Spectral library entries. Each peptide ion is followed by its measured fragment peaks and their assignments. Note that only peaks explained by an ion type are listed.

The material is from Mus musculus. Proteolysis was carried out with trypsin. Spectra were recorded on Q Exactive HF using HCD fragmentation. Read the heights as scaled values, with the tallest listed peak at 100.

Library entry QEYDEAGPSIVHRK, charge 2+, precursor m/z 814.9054
101.071 18 a1
110.071 16 immonium H
112.087 15 immonium R-NH3
129.103 14 y1-H2O
136.075 97 immonium Y
185.092 21 int PS
230.112 52 a2
240.097 52 b2-H2O
241.081 27 b2-NH3
245.076 42 int DE
258.108 54 b2
279.096 47 int YD
303.214 36 y2
390.130 12 int EYD-H2O
403.160 13 b3-H2O
404.145 18 b3-NH3
408.139 23 int EYD
421.170 13 b3
440.272 45 y3
518.187 30 b4-H2O
519.173 36 b4-NH3
522.312 12 y4-NH3
539.342 34 y4
547.308 14 y10(2+)
647.224 14 b5-H2O
686.350 11 y12(2+)
719.255 11 b6-NH3
805.897 24 precursor-H2O(2+)
836.499 54 y7
893.531 100 y8
947.537 13 y9-NH3
964.560 58 y9
1093.599 27 y10
1208.634 31 y11
1371.709 31 y12
Est. probability: 99%